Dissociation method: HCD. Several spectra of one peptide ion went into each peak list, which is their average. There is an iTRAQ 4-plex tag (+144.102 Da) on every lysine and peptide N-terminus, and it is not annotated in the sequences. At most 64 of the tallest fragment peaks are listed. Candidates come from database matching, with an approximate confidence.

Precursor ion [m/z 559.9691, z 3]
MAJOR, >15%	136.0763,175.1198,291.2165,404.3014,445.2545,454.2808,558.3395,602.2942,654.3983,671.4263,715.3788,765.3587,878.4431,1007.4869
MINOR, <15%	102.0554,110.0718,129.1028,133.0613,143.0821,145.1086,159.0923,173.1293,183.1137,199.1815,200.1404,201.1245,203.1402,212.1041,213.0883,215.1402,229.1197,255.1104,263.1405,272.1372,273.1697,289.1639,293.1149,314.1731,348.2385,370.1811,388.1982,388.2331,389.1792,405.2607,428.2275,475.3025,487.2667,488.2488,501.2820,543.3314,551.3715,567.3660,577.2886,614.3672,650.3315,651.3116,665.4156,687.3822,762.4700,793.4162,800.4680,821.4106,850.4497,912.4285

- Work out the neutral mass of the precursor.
  It comes to 1676.885 Da, via (m/z − 1.00728) × 3.

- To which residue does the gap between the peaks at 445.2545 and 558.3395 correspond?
  Delta = 113.0850; match: leucine or isoleucine (L/I) (residue mass 113.0841).

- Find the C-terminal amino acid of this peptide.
  R (arginine).

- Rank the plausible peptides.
  QDVDLYEILGVNR
ID confidence: 99%

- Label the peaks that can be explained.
  102.0554 = Imm-E, 136.0763 = Imm-Y, 145.1086 = tag ion, 175.1198 = y1, 201.1245 = int. DL-28, 229.1197 = int. DL, 272.1372 = y2-17, 273.1697 = b1, 289.1639 = y2, 293.1149 = int. YE, 388.1982 = b2, 388.2331 = y3, 428.2275 = y4-17, 445.2545 = y4, 487.2667 = b3, 558.3395 = y5, 602.2942 = b4, 654.3983 = y6-17, 671.4263 = y6, 687.3822 = a5, 715.3788 = b5, 800.4680 = y7, 850.4497 = a6, 878.4431 = b6, 1007.4869 = b7

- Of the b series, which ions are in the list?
  b1, b2, b3, b4, b5, b6 and b7.